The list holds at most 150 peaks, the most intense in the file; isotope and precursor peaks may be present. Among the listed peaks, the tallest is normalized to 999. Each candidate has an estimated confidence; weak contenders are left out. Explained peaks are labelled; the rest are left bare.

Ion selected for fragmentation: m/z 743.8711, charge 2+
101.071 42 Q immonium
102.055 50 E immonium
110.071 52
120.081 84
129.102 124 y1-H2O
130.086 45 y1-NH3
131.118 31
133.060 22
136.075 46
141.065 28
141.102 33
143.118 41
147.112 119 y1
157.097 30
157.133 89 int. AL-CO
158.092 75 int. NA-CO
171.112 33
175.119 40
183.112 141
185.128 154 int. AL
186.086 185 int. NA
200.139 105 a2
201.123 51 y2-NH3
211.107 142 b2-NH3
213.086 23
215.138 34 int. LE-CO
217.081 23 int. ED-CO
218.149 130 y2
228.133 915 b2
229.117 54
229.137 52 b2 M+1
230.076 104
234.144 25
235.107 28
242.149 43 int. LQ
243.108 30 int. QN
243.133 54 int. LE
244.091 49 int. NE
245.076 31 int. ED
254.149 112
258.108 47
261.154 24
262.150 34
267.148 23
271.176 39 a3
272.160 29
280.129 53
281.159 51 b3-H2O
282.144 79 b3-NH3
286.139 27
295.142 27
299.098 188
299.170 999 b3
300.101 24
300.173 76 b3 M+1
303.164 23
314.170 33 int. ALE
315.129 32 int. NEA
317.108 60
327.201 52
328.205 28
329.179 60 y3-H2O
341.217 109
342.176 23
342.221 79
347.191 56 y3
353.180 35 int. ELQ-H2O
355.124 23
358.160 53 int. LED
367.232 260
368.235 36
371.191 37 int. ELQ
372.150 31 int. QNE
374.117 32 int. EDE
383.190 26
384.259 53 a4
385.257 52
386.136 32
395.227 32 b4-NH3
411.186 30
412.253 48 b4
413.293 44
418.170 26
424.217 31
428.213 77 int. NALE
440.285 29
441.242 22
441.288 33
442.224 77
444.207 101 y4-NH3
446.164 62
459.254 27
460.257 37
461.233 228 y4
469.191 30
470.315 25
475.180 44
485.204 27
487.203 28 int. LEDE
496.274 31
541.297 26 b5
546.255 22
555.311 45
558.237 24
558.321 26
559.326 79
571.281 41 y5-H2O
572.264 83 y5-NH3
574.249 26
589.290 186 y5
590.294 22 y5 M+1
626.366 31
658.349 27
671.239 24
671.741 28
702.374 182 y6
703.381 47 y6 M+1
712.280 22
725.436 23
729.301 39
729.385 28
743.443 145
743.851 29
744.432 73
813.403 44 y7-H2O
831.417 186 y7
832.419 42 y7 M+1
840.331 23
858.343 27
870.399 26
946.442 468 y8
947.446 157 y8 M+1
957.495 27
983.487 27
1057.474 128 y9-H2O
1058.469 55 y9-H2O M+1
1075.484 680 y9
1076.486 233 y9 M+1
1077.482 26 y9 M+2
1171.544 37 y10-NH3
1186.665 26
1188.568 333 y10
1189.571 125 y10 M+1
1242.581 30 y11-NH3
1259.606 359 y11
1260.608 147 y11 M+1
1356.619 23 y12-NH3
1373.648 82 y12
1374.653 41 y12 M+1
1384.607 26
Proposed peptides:
#1 INALEDELQNEAK (0.99)
Theoretical neutral mass: 1485.7311 Da | Error: -2.3 ppm | Matched intensity: 70% | Cleavages seen: 12 of 12 | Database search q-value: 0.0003 | Protein match: Major antigen-like (LOC116302485, A0A6P8ILG1) | Precursor neutral mass: 1485.728 Da | Order not shown by the fragments: none

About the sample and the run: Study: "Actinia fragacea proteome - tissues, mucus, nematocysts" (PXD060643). In terms of species, the sample is from Actinia fragacea. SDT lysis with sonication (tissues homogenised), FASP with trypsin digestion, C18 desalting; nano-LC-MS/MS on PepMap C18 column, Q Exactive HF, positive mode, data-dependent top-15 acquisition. Sample details: extract: SDT buffer protein extract, trypsin digest. Peptides were produced with trypsin as the protease. Instrument = Q Exactive HF.